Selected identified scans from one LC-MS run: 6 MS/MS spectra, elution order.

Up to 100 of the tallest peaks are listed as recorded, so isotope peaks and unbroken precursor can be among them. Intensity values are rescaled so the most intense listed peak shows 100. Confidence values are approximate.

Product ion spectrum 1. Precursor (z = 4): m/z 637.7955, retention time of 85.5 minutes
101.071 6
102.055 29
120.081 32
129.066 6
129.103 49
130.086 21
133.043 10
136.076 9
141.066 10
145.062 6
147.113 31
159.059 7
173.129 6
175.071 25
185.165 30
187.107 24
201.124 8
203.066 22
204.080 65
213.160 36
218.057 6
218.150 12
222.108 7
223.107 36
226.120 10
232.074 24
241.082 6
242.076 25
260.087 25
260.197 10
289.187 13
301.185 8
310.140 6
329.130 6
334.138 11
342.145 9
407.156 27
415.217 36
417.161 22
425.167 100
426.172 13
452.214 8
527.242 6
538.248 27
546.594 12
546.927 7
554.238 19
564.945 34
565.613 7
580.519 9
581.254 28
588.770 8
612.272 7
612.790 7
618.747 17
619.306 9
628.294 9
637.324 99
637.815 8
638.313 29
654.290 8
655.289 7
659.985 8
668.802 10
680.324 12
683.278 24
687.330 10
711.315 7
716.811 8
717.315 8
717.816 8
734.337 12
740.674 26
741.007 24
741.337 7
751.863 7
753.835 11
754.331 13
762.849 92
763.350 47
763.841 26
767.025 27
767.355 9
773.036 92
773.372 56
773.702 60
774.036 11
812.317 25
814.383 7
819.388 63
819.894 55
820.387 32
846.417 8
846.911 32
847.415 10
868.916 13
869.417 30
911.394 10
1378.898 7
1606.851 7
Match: C[Carbamidomethyl]APPQEEVLGNEHSHC[Carbamidomethyl]TAELAAK (0.99)
Elemental formula: C105H166N32O38S2 | Taxon: Homo sapiens
What each peak is: {"101.071": "Q immonium", "102.055": "E immonium", "129.103": "y1-H2O", "130.086": "y1-NH3", "133.043": "a1", "147.113": "y1", "201.124": "y2-NH3", "204.080": "a2", "218.150": "y2", "232.074": "b2", "289.187": "y3", "329.130": "b3", "415.217": "internal TAEL", "452.214": "internal PPQE", "546.594": "y15 3+", "546.927": "y15 3+ isotope", "554.238": "b5", "581.254": "internal PPQEE", "612.790": "y11 2+", "655.289": "a6", "668.802": "y12-NH3 2+", "680.324": "internal PPQEEV", "683.278": "b6", "734.337": "y13 2+", "740.674": "y20 3+", "741.007": "y20 3+ isotope", "741.337": "y20 3+ 2nd isotope", "753.835": "y14-H2O 2+", "754.331": "y14-NH3 2+", "762.849": "y14 2+", "763.350": "y14 2+ isotope", "773.036": "y21 3+", "773.372": "y21 3+ isotope", "773.702": "y21 3+ 2nd isotope", "774.036": "y21 3+ 3rd isotope", "812.317": "b7", "819.388": "y15 2+", "819.894": "y15 2+ isotope", "846.417": "y8-NH3", "868.916": "y16 2+", "911.394": "b8"}

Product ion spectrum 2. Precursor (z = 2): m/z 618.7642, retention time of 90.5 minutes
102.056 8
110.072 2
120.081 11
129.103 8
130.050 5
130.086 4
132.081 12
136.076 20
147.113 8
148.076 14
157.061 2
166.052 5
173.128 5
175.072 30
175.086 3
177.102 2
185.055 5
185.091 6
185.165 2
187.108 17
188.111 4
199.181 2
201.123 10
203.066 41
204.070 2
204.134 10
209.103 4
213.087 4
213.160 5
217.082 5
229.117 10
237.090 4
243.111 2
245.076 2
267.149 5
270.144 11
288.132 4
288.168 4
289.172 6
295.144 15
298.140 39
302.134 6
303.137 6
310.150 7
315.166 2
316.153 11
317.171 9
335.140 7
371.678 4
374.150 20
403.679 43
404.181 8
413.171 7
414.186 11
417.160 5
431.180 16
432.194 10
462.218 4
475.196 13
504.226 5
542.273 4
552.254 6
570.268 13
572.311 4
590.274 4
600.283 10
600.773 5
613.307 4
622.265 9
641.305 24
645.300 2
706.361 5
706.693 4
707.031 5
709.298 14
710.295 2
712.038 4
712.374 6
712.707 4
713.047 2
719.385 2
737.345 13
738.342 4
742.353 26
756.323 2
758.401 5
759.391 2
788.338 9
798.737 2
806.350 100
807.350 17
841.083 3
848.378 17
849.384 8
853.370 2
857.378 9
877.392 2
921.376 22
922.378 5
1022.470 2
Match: DSLDPSFTHAM[Oxidation] (0.99)
Elemental formula: C52H77N13O20S | Taxon: Homo sapiens
What each peak is: {"102.056": "y1-CH4SO", "110.072": "H immonium", "120.081": "F immonium", "166.052": "y1", "173.128": "internal SL-CO", "175.072": "a2", "185.055": "b2-H2O", "185.091": "internal PS", "201.123": "internal SL", "203.066": "b2", "204.070": "b2 isotope", "209.103": "internal HA", "213.087": "internal DP", "229.117": "internal LD", "237.090": "y2", "298.140": "b3-H2O", "310.150": "y3-CH4SO", "316.153": "b3", "371.678": "y7-CH4SO 2+", "374.150": "y3", "403.679": "y7 2+", "404.181": "y7 2+ isotope", "413.171": "b4-H2O", "431.180": "b4", "475.196": "y4", "570.268": "internal PSFTH", "622.265": "y5", "641.305": "internal PSFTHA", "645.300": "y6-CH4SO", "709.298": "y6", "710.295": "y6 isotope", "742.353": "y7-CH4SO", "788.338": "y7-H2O", "806.350": "y7", "807.350": "y7 isotope", "857.378": "y8-CH4SO", "921.376": "y8", "922.378": "y8 isotope"}

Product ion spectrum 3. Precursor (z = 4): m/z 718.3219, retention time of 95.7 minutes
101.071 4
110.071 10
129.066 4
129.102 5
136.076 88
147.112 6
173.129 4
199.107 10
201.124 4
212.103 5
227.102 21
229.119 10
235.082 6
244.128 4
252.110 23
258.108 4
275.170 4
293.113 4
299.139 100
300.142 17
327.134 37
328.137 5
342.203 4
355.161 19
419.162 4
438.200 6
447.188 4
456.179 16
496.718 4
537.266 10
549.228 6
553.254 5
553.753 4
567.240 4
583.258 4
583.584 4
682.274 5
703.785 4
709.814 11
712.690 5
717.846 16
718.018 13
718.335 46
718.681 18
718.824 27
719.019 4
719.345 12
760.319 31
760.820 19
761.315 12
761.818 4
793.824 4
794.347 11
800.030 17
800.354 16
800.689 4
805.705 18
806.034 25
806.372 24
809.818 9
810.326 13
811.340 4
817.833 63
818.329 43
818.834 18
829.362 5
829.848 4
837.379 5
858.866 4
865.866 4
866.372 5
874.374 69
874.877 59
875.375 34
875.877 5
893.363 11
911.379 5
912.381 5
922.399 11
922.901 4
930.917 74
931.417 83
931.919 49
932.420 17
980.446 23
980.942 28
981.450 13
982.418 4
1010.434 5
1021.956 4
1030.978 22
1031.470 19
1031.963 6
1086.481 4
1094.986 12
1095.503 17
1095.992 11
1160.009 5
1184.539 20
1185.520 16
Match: YYEPEQTVLIDNC[Carbamidomethyl]RQQC[Carbamidomethyl]TC[Carbamidomethyl]HAGK (0.99)
Elemental formula: C119H184N36O41S3 | Taxon: Homo sapiens
What each peak is: {"101.071": "Q immonium", "110.071": "H immonium", "129.066": "internal AG", "129.102": "y1-H2O", "136.076": "Y immonium", "147.112": "y1", "173.129": "internal TV-CO", "199.107": "internal EP-CO", "201.124": "internal TV", "227.102": "internal EP", "229.119": "internal ID", "258.108": "internal EQ", "275.170": "y3", "293.113": "internal YE", "299.139": "a2", "300.142": "a2 isotope", "327.134": "b2", "328.137": "b2 isotope", "342.203": "internal LID", "355.161": "internal PEQ", "456.179": "b3", "583.258": "y14 3+", "682.274": "b5", "760.319": "y12 2+", "760.820": "y12 2+ isotope", "761.315": "y12 2+ 2nd isotope", "761.818": "y12 2+ 3rd isotope", "805.705": "y20 3+", "806.034": "y20 3+ isotope", "806.372": "y20 3+ 2nd isotope", "810.326": "b6", "817.833": "y13 2+", "818.329": "y13 2+ isotope", "818.834": "y13 2+ 2nd isotope", "865.866": "y14-NH3 2+", "866.372": "y14-NH3 2+ isotope", "874.374": "y14 2+", "874.877": "y14 2+ isotope", "875.375": "y14 2+ 2nd isotope", "875.877": "y14 2+ 3rd isotope", "893.363": "b7-H2O", "911.379": "b7", "912.381": "b7 isotope", "922.399": "y15-NH3 2+", "922.901": "y15-NH3 2+ isotope", "930.917": "y15 2+", "931.417": "y15 2+ isotope", "931.919": "y15 2+ 2nd isotope", "932.420": "y15 2+ 3rd isotope", "980.446": "y16 2+", "980.942": "y16 2+ isotope", "981.450": "y16 2+ 2nd isotope", "1010.434": "b8", "1021.956": "y17-H2O 2+", "1030.978": "y17 2+", "1086.481": "y18-NH3 2+", "1094.986": "y18 2+"}

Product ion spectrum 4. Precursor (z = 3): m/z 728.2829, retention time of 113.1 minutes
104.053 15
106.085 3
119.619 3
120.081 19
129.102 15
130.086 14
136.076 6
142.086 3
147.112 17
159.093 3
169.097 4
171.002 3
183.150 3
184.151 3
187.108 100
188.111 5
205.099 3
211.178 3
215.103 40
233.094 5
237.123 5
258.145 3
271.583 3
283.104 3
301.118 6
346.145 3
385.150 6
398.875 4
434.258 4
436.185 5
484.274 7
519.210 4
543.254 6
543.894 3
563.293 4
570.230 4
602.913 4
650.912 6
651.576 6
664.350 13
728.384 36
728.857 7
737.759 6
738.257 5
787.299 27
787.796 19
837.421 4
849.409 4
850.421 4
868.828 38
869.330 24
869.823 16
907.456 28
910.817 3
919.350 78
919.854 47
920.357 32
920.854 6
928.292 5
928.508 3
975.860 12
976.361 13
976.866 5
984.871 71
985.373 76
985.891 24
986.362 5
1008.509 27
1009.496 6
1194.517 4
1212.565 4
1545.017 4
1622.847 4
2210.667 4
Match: DVMTYVRETC[Carbamidomethyl]GC[Carbamidomethyl]C[Carbamidomethyl]DC[Carbamidomethyl]EK (0.99)
Elemental formula: C84H135N25O33S5 | Taxon: Homo sapiens
What each peak is: {"104.053": "M immonium", "129.102": "y1-H2O", "130.086": "y1-NH3", "136.076": "Y immonium", "147.112": "y1", "187.108": "a2", "188.111": "a2 isotope", "205.099": "internal MT-CO", "215.103": "b2", "233.094": "internal MT", "258.145": "y2-H2O", "346.145": "b3", "436.185": "y3", "737.759": "y11 2+", "738.257": "y11 2+ isotope", "787.299": "y12 2+", "787.796": "y12 2+ isotope", "868.828": "y13 2+", "869.330": "y13 2+ isotope", "919.350": "y14 2+", "919.854": "y14 2+ isotope", "920.357": "y14 2+ 2nd isotope", "920.854": "y14 2+ 3rd isotope", "928.292": "y7", "975.860": "y15-H2O 2+", "976.361": "y15-H2O 2+ isotope", "976.866": "y15-H2O 2+ 2nd isotope", "984.871": "y15 2+", "985.373": "y15 2+ isotope"}

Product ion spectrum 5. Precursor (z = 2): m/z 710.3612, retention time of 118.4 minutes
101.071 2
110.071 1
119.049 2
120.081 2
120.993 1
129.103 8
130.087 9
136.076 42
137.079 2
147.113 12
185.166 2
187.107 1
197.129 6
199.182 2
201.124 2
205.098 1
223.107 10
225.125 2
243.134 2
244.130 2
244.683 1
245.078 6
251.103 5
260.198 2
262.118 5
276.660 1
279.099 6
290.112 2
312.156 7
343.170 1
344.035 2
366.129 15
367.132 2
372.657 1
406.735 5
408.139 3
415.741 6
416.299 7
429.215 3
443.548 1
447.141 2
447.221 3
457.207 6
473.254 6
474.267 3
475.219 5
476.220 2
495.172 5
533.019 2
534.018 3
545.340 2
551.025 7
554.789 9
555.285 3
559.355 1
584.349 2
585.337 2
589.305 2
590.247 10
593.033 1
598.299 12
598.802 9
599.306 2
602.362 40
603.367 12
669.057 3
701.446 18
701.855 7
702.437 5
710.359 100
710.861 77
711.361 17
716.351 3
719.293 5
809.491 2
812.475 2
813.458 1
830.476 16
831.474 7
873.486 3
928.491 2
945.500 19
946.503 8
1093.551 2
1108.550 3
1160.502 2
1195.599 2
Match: [Gln->pyro-Glu]-QISYDEVGERIK (0.99)
Elemental formula: C62H98N16O22 | Taxon: Homo sapiens
What each peak is: {"101.071": "Q immonium", "129.103": "y1-H2O", "130.087": "y1-NH3", "136.076": "Y immonium", "137.079": "Y immonium isotope", "147.113": "y1", "197.129": "a2", "201.124": "internal IS", "223.107": "internal SY-CO", "225.125": "b2", "245.078": "internal DE", "251.103": "internal SY", "260.198": "y2", "279.099": "internal YD", "312.156": "b3", "366.129": "internal SYD", "367.132": "internal SYD isotope", "406.735": "y7-H2O 2+", "408.139": "internal YDE", "415.741": "y7 2+", "416.299": "y3", "447.221": "a4", "457.207": "b4-H2O", "473.254": "y8 2+", "475.219": "b4", "476.220": "b4 isotope", "495.172": "internal SYDE", "545.340": "y4", "554.789": "y9 2+", "555.285": "y9 2+ isotope", "584.349": "y5-H2O", "585.337": "y5-NH3", "589.305": "y10-H2O 2+", "590.247": "b5", "598.299": "y10 2+", "598.802": "y10 2+ isotope", "599.306": "y10 2+ 2nd isotope", "602.362": "y5", "603.367": "y5 isotope", "701.855": "precursor-NH3 2+", "710.359": "precursor 2+", "710.861": "precursor 2+ isotope", "711.361": "precursor 2+ 2nd isotope", "719.293": "b6", "812.475": "y7-H2O", "813.458": "y7-NH3", "830.476": "y7", "831.474": "y7 isotope", "945.500": "y8", "946.503": "y8 isotope", "1108.550": "y9", "1195.599": "y10"}

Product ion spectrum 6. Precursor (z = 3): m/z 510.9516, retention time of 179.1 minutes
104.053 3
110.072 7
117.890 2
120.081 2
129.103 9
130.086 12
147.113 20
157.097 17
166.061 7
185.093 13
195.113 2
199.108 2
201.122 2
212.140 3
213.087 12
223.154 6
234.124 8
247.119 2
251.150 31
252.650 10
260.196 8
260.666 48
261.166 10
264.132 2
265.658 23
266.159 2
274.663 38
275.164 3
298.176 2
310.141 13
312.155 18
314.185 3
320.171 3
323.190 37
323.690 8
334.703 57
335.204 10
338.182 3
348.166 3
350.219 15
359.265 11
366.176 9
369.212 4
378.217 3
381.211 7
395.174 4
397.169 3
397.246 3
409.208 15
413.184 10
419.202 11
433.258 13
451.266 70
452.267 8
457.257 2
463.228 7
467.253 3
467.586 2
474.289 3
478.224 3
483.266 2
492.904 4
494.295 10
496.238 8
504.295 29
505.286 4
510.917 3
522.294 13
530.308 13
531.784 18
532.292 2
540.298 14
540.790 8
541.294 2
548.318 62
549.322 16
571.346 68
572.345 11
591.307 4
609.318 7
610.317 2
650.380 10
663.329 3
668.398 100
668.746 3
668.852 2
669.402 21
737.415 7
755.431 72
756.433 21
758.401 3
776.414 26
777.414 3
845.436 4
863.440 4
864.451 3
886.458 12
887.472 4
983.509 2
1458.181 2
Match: LHVTPPMSPPDVLK (0.99)
Elemental formula: C70H115N17O19S | Taxon: Homo sapiens
What each peak is: {"104.053": "M immonium", "110.072": "H immonium", "129.103": "y1-H2O", "130.086": "y1-NH3", "147.113": "y1", "157.097": "internal SP-CO", "185.093": "internal SP", "195.113": "internal PP", "199.108": "internal TP", "201.122": "internal VT", "213.087": "internal PD", "223.154": "a2", "251.150": "b2", "260.196": "y2", "265.658": "b5-H2O 2+", "266.159": "b5-H2O 2+ isotope", "274.663": "b5 2+", "275.164": "b5 2+ isotope", "298.176": "internal VTP", "310.141": "internal PPD", "312.155": "internal PDV", "314.185": "b6-H2O 2+", "320.171": "internal HVT-H2O", "323.190": "b6 2+", "323.690": "b6 2+ isotope", "334.703": "y6 2+", "335.204": "y6 2+ isotope", "338.182": "internal HVT", "350.219": "b3", "359.265": "y3", "369.212": "y7-H2O 2+", "378.217": "y7 2+", "397.169": "internal SPPD", "409.208": "internal PPDV", "413.184": "internal PPMS", "433.258": "b4-H2O", "451.266": "b4", "452.267": "b4 isotope", "474.289": "y4", "483.266": "y9-H2O 2+", "522.294": "internal PPDVL", "530.308": "b5-H2O", "531.784": "y10-H2O 2+", "540.790": "y10 2+", "541.294": "y10 2+ isotope", "548.318": "b5", "549.322": "b5 isotope", "571.346": "y5", "572.345": "y5 isotope", "650.380": "y6-H2O", "668.398": "y6", "669.402": "y6 isotope", "737.415": "y7-H2O", "755.431": "y7", "756.433": "y7 isotope", "758.401": "b7-H2O", "776.414": "b7", "777.414": "b7 isotope", "845.436": "b8-H2O", "863.440": "b8"}

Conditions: The analysed material came from Homo sapiens. Recorded for this sample: material: colorectal tissue, microdissected cells (FFPE); clinical group: normal mucosa. Fragmentation: HCD.